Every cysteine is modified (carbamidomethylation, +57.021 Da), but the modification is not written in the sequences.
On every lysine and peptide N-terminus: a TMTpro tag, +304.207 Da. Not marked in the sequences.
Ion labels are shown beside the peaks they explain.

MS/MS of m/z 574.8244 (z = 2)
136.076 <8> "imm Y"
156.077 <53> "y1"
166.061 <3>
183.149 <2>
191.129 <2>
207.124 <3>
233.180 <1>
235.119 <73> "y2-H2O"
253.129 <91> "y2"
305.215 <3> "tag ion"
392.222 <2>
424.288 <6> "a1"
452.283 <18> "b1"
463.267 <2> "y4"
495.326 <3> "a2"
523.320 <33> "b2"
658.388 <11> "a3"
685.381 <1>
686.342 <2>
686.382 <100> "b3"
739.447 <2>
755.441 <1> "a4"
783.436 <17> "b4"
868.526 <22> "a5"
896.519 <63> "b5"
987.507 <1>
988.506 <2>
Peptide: FAYPIPH 0.99
Modifications: only the fixed ones
Molecular formula: C51[13C]7H82N10[15N]2O12
Theoretical neutral mass: 1147.6351 Da
Share of listed intensity explained: 96%
Cleavages seen: 6 of 6
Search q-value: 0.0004
Protein match: Peripheral plasma membrane protein CASK (Cask, O70589)
Residues: 767-773
Protein's organism: Mus musculus
Order not shown by the fragments: none

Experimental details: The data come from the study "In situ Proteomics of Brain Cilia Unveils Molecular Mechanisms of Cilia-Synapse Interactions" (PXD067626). Source organism: Mus musculus. Experimental condition: extract: streptavidin-enriched biotinylated proteins; fraction: fraction 8. The protease used was trypsin. Fragmentation was done with HCD.